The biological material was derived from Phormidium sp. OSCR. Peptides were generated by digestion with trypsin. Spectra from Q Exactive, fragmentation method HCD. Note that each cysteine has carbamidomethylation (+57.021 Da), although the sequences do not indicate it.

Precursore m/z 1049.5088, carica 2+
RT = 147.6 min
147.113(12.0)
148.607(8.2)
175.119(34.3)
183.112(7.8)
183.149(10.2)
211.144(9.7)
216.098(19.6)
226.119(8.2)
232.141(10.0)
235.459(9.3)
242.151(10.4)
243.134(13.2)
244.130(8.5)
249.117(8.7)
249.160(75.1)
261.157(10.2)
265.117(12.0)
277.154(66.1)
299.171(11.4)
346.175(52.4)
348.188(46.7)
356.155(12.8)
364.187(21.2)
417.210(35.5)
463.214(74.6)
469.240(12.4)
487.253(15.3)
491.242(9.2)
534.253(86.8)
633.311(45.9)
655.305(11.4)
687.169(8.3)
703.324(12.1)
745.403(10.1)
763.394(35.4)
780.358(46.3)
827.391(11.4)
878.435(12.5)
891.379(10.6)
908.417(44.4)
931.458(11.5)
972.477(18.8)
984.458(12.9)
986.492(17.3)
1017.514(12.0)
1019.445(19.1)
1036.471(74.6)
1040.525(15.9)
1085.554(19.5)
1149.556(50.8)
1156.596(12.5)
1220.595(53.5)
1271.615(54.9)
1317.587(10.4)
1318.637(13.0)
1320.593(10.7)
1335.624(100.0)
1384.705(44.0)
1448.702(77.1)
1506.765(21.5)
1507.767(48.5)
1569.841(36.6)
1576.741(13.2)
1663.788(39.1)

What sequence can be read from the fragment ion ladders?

Precursor m/z = 1049.5088, charge = 2+, neutral mass = 2097.003 Da.

Start at 19.018 (water plus a proton) and follow the y series from the C-terminus:
y1 147.113: +128.095 = K
y2 261.157: +114.044 = N
y3 348.188: +87.031 = S
y4 463.214: +115.026 = D
y5 534.253: +71.039 = A
y6 633.311: +99.058 = V
y7 780.358: +147.047 = M(+15.99)
y8 908.417: +128.059 = Q
y9 1036.471: +128.054 = Q
y10 1149.556: +113.085 = L/I
y11 1220.595: +71.039 = A
y12 1335.624: +115.029 = D
y13 1448.702: +113.078 = L/I
y14 1576.741: +128.039 = Q
y15 1663.788: +87.047 = S
Remaining mass between the last y ion and MH+: 434.22 = a stretch that the mass alone does not identify

We read the b series from the N-terminus, starting from a proton (1.007):
b2 277.154: +276.147 = a gap that could be L/I + Y
b3 364.187: +87.033 = S
b? 763.394: +399.207 = a stretch that the mass alone does not identify
b? 878.435: +115.041 = D

Across the two ladders, b 364.187 to the complement of y 1663.788: 71.04 = A

What the steps support is [276.147]SASQLDALQQM[Oxidation]VADSNK; they leave the rest open. Any L could be I.

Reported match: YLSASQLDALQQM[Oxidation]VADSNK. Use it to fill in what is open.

Gap 276.147 -> YL (276.147)
Its calculated mass is 2097.005 Da, and the precursor gives 2097.003.

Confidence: near certain
Peak labels: 147.11 is y1+, 261.16 is y2+, 348.19 is y3+, 463.21 is y4+, 534.25 is y5+, 633.31 is y6+, 780.36 is y7+, 908.42 is y8+, 1036.47 is y9+, 1149.56 is y10+, 1220.60 is y11+, 1335.62 is y12+, 1448.70 is y13+, 1576.74 is y14+, 1663.79 is y15+, 277.15 is b2+, 364.19 is b3+, 763.39 is b7+, 878.44 is b8+, 244.13 is y2-NH3+, 891.38 is y8-NH3+, 972.48 is y9-CH4SO+, 1019.45 is y9-NH3+, 1085.55 is y10-CH4SO+, 1156.60 is y11-CH4SO+, 1271.62 is y12-CH4SO+, 1384.71 is y13-CH4SO+, 346.18 is b3-H2O+, 417.21 is b4-H2O+, 931.46 is b9-H2O+, 249.16 is a2+, 1017.51 is prec-CH4SO++, 216.10 is internal SQ, 242.15 is internal QL